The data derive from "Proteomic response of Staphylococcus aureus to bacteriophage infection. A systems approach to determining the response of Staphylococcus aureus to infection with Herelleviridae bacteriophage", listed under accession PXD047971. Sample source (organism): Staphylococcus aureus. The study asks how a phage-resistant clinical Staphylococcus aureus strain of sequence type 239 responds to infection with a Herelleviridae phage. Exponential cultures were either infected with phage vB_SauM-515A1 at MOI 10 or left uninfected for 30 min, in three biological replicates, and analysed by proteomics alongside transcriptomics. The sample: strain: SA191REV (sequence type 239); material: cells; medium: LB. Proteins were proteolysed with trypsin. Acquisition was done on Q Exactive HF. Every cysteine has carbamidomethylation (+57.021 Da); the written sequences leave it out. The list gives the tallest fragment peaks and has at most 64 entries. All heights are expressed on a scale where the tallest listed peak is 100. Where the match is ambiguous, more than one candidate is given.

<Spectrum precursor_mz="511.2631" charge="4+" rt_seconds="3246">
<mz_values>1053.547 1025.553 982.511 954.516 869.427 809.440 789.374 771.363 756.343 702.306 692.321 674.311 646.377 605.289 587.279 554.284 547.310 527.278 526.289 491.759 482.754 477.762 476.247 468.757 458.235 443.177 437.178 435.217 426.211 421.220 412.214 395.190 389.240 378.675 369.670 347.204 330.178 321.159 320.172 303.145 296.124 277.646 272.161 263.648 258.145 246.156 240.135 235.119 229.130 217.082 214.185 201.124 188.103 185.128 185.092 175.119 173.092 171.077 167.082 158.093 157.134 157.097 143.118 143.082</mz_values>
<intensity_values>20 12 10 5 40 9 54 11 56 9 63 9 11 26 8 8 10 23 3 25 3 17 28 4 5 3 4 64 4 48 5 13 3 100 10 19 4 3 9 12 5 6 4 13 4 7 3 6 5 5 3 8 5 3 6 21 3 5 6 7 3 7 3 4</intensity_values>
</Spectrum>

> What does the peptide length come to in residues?
Number of residues: 18.

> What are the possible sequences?
- YRPHSDIIAVTPSEETAR (very high)

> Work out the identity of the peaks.
157.10 int(PS-CO); 157.13 int(IA-CO); 158.09 y1-NH3; 167.08 int(PS-H2O); 173.09 int(TA); 175.12 y1; 185.09 int(PS); 185.13 int(IA); 201.12 int(VT); 217.08 int(SE); 229.13 y2-NH3; 235.12 int(PH); 246.16 y2; 272.16 int(AVT); 277.65 b4^2+; 303.15 y5^2+; 320.17 b2; 321.16 b5^2+; 330.18 y3-NH3; 347.20 y3; 369.67 b6-H2O^2+; 378.68 b6^2+; 395.19 y7^2+; 426.21 b7-H2O^2+; 435.22 b7^2+; 437.18 int(PHSD); 443.18 int(PSEE); 458.24 y4-H2O; 476.25 y4; 482.75 b8-H2O^2+; 491.76 b8^2+; 526.29 a4; 527.28 b9^2+; 554.28 b4; 587.28 y5-H2O; 605.29 y5; 674.31 y6-H2O; 692.32 y6; 756.34 b6; 771.36 y7-H2O; 789.37 y7; 869.43 b7; 954.52 a8; 982.51 b8; 1025.55 a9; 1053.55 b9